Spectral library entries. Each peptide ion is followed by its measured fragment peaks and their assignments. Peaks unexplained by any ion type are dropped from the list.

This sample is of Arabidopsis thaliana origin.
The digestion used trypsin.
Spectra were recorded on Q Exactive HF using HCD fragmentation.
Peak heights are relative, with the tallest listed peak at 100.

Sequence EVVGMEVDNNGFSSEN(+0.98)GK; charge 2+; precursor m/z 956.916
(201.12,62.9) <a2>
(204.13,31.0) <y2>
(211.11,17.3) <b2-H2O>
(229.12,100.0) <b2>
(310.18,18.8) <b3-H2O>
(318.11,34.6) <int(GME)>
(319.16,68.1) <y3>
(367.20,56.4) <b4-H2O>
(385.21,40.0) <b4>
(417.18,41.2) <int(VGME)>
(448.20,12.7) <y4>
(516.25,20.5) <b5>
(535.24,17.0) <y5>
(622.27,44.4) <y6>
(645.29,35.9) <b6>
(826.36,35.6) <y8>
(1054.44,38.5) <y10>
(1169.47,84.3) <y11>
(1268.53,58.1) <y12>
(1397.59,50.8) <y13>
(1585.64,38.5) <y15>
Confidence: 0.99

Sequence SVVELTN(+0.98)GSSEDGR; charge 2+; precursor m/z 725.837
(159.11,32.4) <a2>
(187.11,60.4) <b2>
(201.12,9.7) <int(VE-CO)>
(215.14,6.8) <int(LT)>
(229.12,45.9) <int(VE)>
(232.14,27.8) <y2>
(243.14,6.0) <int(EL)>
(286.18,33.9) <b3>
(342.20,12.5) <int(VEL)>
(415.22,47.3) <b4>
(707.29,27.9) <y7>
(822.32,69.0) <y8>
(923.37,100.0) <y9>
(1036.46,39.6) <y10>
(1165.50,31.0) <y11>
Confidence: 0.99

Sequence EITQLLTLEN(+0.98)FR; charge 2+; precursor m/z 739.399
(102.06,9.5) <a1>
(120.08,100.0) <imm F>
(175.12,7.9) <y1>
(215.14,55.1) <a2>
(230.11,54.5) <int(TQ)>
(243.13,8.0) <b2>
(322.19,41.9) <y2>
(326.17,12.9) <b3-H2O>
(343.20,14.1) <int(ITQ)>
(454.23,23.8) <b4-H2O>
(472.24,11.5) <b4>
(566.25,12.6) <y4>
(679.34,24.8) <y5>
(780.39,76.4) <y6>
(893.47,75.5) <y7>
(1006.56,47.3) <y8>
(1134.62,11.9) <y9>
(1235.66,13.0) <y10>
Confidence: 0.98